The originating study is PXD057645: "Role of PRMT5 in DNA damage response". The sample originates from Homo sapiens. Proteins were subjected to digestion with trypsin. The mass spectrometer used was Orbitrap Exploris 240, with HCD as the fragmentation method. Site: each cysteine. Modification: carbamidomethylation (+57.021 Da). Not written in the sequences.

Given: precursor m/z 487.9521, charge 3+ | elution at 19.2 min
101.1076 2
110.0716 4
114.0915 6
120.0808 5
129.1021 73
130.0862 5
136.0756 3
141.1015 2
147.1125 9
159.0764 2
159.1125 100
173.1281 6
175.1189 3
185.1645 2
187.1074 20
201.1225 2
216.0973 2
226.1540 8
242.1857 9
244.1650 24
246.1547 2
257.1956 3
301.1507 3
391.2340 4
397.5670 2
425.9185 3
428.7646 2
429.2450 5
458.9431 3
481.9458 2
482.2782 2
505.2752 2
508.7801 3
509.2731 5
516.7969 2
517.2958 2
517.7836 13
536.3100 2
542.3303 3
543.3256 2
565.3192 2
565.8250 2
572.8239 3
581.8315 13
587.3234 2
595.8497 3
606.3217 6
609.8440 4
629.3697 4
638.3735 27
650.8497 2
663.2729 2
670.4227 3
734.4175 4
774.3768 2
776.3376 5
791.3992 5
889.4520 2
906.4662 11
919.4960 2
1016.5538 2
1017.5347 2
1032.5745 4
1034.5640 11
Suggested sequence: SVLKKGDKTNFPK
ID confidence: 0.99
Modifications: none | Formula: C66H112N18O19 | Mass error: -0.4 ppm | Matched intensity: 84% | Backbone bonds with an ion: 11 of 12 | From protein: Peptidyl-prolyl cis-trans isomerase FKBP3 (FKBP3, Q00688) | Protein's organism: Homo sapiens | Neutral mass: 1460.834 Da
Matched peaks:
101.1076  imm(K)
120.0808  imm(F)
129.1021  y1-H2O
130.0862  y1-NH3
147.1125  y1
159.1125  a2
187.1074  b2
216.0973  internal TN
226.1540  y2-H2O
242.1857  internal LK
244.1650  y2
257.1956  internal KK
301.1507  internal KGD
391.2340  y3
425.9185  y11^3+
428.7646  b8^2+
429.2450  internal KKGD
458.9431  y12^3+
481.9458  parent-H2O^3+
482.2782  parent-NH3^3+
505.2752  y4
508.7801  y9-H2O^2+
509.2731  y9-NH3^2+
517.7836  y9^2+
536.3100  b10^2+
572.8239  y10-H2O^2+
581.8315  y10^2+
606.3217  y5
609.8440  b11^2+
629.3697  y11-H2O^2+
638.3735  y11^2+
734.4175  y6
906.4662  y8
1016.5538  y9-H2O
1017.5347  y9-NH3
1034.5640  y9